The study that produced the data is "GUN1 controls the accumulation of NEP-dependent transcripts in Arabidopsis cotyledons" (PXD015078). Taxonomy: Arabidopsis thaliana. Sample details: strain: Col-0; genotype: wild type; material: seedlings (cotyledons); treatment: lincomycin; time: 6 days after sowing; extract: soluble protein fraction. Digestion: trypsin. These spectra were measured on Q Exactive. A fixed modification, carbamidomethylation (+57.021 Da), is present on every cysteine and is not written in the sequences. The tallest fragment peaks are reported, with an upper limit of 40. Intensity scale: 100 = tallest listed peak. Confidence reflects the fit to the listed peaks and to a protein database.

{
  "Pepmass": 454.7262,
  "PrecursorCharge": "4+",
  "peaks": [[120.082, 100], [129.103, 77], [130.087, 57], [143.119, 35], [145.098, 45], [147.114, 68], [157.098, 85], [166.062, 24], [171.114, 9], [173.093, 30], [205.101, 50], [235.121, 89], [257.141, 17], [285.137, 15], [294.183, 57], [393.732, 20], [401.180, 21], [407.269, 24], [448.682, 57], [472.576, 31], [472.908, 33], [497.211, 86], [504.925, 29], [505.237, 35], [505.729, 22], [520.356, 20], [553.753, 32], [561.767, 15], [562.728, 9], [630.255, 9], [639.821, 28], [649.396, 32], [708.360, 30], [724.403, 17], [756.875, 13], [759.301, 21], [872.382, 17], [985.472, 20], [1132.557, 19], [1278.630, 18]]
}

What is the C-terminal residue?
The residue is lysine (K).

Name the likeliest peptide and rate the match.
ATMPHFDETHEILFK (0.99)

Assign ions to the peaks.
{"147.114": "y1 +K", "294.183": "y2 +F", "407.269": "y3 +L", "520.356": "y4 +I", "649.396": "y5 +E", "393.732": "y6(2+) +H", "1278.630": "y10", "639.821": "y10(2+)", "708.360": "y11(2+) +H", "472.576": "y11(3+)", "756.875": "y12(2+) +P", "504.925": "y12(3+)", "173.093": "b2 +AT", "401.180": "b4 +MP", "129.103": "y1-H2O", "130.087": "y1-NH3", "145.098": "a2", "235.121": "internal PH", "257.141": "internal HF-CO", "285.137": "internal HF", "120.082": "immonium F", "472.908": "y11(3+) isotope"}

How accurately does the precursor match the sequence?
By calculation the m/z is 454.7238, which means an error of +5.2 ppm.